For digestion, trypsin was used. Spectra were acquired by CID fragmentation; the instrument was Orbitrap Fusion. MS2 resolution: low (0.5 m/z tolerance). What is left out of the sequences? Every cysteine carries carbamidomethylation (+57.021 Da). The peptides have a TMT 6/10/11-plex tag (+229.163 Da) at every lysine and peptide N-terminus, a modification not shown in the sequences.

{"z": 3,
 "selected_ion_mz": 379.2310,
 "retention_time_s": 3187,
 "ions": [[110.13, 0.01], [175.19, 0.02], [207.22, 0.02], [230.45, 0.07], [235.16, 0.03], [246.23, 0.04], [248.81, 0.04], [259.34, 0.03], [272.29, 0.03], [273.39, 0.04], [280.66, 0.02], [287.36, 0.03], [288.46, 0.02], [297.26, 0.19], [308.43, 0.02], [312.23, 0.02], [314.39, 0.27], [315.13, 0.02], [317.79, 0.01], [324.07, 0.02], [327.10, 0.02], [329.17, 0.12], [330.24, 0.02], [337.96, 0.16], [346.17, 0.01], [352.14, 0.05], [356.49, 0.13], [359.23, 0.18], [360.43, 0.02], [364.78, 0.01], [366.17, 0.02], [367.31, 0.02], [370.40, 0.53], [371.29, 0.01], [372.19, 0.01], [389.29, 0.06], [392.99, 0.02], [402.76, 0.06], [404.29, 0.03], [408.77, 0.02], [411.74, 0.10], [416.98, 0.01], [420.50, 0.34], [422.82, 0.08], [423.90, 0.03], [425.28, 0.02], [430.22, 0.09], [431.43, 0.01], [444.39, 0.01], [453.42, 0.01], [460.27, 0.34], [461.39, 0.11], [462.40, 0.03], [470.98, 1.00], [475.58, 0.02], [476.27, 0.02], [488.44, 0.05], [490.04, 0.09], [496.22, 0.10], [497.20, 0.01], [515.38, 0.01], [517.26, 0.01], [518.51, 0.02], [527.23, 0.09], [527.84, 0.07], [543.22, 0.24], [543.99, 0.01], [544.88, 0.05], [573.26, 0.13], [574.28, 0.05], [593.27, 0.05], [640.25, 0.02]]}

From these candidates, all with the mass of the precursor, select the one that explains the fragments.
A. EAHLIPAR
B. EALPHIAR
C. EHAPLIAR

The answer is B, EALPHIAR.

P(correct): 99%
Peak identities: 175.19 is y1, 246.23 is y2, 297.26 is y5^2, 359.23 is y3, 430.22 is b2, 496.22 is y4, 497.20 is y4 M+1, 543.22 is b3, 593.27 is y5